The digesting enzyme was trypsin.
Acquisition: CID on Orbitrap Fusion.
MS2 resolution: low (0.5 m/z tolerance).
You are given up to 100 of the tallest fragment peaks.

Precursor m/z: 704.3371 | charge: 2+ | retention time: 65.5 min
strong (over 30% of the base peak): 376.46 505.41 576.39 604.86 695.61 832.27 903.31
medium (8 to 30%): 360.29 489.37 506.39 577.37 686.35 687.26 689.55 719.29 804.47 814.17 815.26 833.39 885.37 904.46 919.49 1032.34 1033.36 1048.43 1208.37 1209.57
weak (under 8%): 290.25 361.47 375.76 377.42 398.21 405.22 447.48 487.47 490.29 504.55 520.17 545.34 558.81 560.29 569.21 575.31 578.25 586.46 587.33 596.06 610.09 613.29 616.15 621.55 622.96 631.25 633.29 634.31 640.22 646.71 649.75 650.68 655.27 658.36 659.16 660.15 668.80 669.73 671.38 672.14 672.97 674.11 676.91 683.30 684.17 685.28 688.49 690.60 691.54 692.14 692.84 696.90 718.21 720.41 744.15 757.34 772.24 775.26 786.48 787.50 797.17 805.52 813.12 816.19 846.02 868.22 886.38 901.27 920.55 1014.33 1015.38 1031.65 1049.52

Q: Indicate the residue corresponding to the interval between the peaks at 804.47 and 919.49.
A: Observed difference: 115.02. Matching residue: aspartate (D). Residue mass: 115.03.

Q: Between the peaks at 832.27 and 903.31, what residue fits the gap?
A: Observed 71.04, residue mass 71.04, matched to alanine (A).

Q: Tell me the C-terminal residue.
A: Lysine (K)

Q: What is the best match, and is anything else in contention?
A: AQC(+57.02)EDDLAEK(+229.16) (99%)

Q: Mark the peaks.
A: y8^2 at 604.86 | y3 at 576.39 | y2 at 505.41 | y1 at 376.46 | prec-H2O^2 at 695.61 | b8 at 903.31 | b7 at 832.27 | b9 at 1032.34 | y4 at 689.55 | y3 iso1 at 577.37 | y8 at 1208.37 | y6 at 919.49 | y5 at 804.47 | y2 iso1 at 506.39 | y7 at 1048.43 | y8 iso1 at 1209.57 | b7 iso1 at 833.39 | b9 iso1 at 1033.36 | b6 at 719.29 | b7-H2O at 814.17 | b4 at 489.37 | b8-H2O at 885.37 | b8 iso1 at 904.46 | b3 at 360.29 | y1 iso1 at 377.42 | y7 iso1 at 1049.52 | b9-H2O at 1014.33 | y6 iso1 at 920.55 | y4 iso1 at 690.60 | y5 iso1 at 805.52 | b6 iso1 at 720.41 | y4-H2O at 671.38 | y5-NH3 at 787.50 | b4 iso1 at 490.29 | b3 iso1 at 361.47

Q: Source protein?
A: Aspartyl/asparaginyl beta-hydroxylase (Asph, Q8BSY0), residues 365 to 374.

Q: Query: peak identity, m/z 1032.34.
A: mz=1032.34; ion=b9; description=the first 9 residues (AQCEDDLAE), charge 1+